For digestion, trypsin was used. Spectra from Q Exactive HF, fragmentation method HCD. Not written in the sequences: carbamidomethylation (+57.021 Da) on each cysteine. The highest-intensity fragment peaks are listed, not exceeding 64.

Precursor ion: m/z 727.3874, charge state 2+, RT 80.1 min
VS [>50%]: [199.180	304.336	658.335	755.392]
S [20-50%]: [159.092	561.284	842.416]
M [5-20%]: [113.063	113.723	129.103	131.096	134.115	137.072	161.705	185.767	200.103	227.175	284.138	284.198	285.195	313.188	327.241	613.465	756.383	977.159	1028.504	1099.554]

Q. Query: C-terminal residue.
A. Lysine, written K.

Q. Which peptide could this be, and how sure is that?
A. LIGAAWSPPPWMK
Confidence in the match: firm, 99%

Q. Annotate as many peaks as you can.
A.
129.103  y_1-H2O
159.092  Imm-W
199.180  a_2
200.103  int. GAA
227.175  b_2
284.138  int. PW
284.198  b_3
313.188  int. IGAA
561.284  y_4
658.335  y_5
755.392  y_6
842.416  y_7
1028.504  y_8
1099.554  y_9